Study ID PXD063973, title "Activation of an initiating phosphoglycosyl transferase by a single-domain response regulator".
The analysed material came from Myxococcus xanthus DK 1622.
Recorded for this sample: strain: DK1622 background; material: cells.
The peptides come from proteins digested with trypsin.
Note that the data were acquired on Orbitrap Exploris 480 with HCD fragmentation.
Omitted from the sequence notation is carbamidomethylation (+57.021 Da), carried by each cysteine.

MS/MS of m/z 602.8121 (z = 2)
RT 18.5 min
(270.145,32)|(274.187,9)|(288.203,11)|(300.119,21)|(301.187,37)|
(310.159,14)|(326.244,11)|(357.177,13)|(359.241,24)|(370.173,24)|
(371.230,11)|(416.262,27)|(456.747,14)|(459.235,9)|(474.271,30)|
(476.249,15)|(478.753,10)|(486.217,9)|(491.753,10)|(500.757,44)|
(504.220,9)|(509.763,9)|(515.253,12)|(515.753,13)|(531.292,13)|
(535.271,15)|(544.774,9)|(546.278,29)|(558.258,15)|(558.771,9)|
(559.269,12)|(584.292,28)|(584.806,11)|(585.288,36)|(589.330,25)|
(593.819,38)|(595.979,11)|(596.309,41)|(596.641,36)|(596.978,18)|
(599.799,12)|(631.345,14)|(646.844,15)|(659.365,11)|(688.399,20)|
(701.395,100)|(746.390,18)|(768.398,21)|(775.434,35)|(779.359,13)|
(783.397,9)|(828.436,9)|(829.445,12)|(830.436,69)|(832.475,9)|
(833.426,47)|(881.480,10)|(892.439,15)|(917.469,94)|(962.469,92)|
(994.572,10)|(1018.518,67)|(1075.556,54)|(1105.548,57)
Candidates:
#1 VSTSEVQDALR [very high, 99%]
Theoretical neutral mass: 1203.6095 Da; Precursor error: +0.1 ppm; Share of listed intensity explained: 38%; Backbone bonds with an ion: 8 of 10; Organism: Myxococcus xanthus; Measured neutral mass: 1203.610 Da
Peak identities: [(270.145, "b3-H2O"), (288.203, "y2"), (357.177, "b4-H2O"), (359.241, "y3"), (459.235, "y8 2+"), (474.271, "y4"), (486.217, "b5-H2O"), (500.757, "y9-H2O 2+"), (509.763, "y9 2+"), (585.288, "b6-H2O"), (701.395, "y6"), (830.436, "y7"), (917.469, "y8"), (1018.518, "y9"), (1105.548, "y10")]